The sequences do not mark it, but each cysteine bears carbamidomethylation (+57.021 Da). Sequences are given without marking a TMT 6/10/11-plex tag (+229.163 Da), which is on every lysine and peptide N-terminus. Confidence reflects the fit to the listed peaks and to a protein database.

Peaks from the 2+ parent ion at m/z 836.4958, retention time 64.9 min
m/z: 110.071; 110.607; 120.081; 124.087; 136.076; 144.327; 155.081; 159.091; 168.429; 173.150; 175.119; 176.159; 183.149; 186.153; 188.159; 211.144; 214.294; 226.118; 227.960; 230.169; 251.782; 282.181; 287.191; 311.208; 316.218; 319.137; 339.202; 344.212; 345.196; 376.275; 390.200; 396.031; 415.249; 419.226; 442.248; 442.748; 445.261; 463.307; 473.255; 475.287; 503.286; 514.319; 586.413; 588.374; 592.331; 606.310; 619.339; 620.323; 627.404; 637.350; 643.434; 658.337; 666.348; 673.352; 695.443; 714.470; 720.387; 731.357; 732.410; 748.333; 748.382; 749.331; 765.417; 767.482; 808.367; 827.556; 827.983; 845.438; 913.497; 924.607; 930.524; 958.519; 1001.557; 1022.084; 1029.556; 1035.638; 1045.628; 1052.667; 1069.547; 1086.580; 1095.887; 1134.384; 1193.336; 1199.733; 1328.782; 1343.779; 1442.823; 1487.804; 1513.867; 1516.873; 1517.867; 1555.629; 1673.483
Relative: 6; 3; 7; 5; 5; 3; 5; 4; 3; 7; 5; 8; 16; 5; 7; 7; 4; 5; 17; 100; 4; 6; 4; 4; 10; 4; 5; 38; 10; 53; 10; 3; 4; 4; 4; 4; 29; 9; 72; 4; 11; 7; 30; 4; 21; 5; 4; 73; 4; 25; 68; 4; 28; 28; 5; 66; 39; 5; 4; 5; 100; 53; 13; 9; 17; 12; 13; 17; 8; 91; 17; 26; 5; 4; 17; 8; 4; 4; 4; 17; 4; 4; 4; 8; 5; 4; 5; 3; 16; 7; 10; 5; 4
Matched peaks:
120.081 → imm(F)
155.081 → int GP
183.149 → int PI-CO
211.144 → int PI
226.118 → int QP
230.169 → cleaved tag
282.181 → int PIA
316.218 → a1
339.202 → int QPI
344.212 → b1
376.275 → y1
445.261 → a2
473.255 → b2
586.413 → y3
592.331 → a3
620.323 → b3
643.434 → y4
714.470 → y5
720.387 → a4
731.357 → b4-NH3
748.382 → b4
827.556 → y6
827.983 → precursor-NH3²⁺
845.438 → b5
924.607 → y7
930.524 → a6
958.519 → b6
1001.557 → a7
1029.556 → b7
1035.638 → y8-NH3
1052.667 → y8
1069.547 → b8-NH3
1086.580 → b8
1199.733 → y9
1328.782 → y10
Peptide call: NEFQPIAGPIK (99%)
Mass error: +0.5 ppm
Share of listed intensity explained: 69%
Bonds covered: 9 of 10
Precursor neutral mass: 1670.977 Da
Order not shown by the fragments: P9-I10

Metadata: The sample under study is from Drosophila melanogaster. Sample conditions: material: embryos; time: 18-24 h after egg laying; extract: anti-HA immunoprecipitation; mixed conditions: BRWD3-HA IP and Oregon-R control IP, 3 replicates each. Digested with trypsin. Tandem mass spectra were obtained on Orbitrap Fusion by means of HCD fragmentation.